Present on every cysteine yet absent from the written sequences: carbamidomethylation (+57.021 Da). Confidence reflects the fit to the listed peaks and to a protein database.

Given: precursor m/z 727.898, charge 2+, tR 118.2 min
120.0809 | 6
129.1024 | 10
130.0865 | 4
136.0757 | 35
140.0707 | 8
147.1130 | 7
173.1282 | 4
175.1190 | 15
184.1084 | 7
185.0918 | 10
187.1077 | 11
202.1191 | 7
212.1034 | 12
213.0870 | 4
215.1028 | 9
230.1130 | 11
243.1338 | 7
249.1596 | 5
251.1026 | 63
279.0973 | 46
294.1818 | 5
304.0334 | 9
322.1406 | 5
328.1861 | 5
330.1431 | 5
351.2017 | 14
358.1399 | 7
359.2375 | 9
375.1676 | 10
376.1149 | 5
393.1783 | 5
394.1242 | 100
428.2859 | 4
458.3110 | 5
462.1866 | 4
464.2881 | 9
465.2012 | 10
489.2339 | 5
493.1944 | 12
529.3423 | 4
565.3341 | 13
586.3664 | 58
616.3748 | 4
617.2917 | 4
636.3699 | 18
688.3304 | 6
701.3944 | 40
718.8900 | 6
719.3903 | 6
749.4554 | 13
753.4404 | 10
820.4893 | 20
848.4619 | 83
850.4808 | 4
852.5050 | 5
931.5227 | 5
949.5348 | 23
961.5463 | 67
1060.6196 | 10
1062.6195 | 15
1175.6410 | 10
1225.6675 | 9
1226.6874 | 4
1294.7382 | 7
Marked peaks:
  120.0809 imm(F)
  129.1024 y1-H2O
  130.0865 y1-NH3
  136.0757 imm(Y)
  147.1130 y1
  202.1191 a2
  212.1034 b2-H2O
  213.0870 b2-NH3
  230.1130 b2
  294.1818 y2
  351.2017 y3
  375.1676 b3-H2O
  393.1783 b3
  464.2881 y4
  489.2339 b4-NH3
  565.3341 y5
  617.2917 b5-H2O
  636.3699 y6
  688.3304 b6-H2O
  718.8900 p-H2O(2+)
  719.3903 p-NH3(2+)
  749.4554 y7
  820.4893 y8
  931.5227 y9-H2O
  949.5348 y9
  1062.6195 y10
  1225.6675 y11
Best match: QTYLEAIATLGFK, probability 0.99
Chemical formula: C68H107N15O20 | Intensity explained: 30% | Backbone bonds with an ion: 11 of 12 | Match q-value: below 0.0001

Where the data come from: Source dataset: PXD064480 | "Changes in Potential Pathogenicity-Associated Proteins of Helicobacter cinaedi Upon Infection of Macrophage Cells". The sample was prepared from Helicobacter cinaedi CCUG 18818 = ATCC BAA-847. Experimental condition: strain: ATCC BAA-847. Digest: trypsin. Data were collected on Q Exactive HF.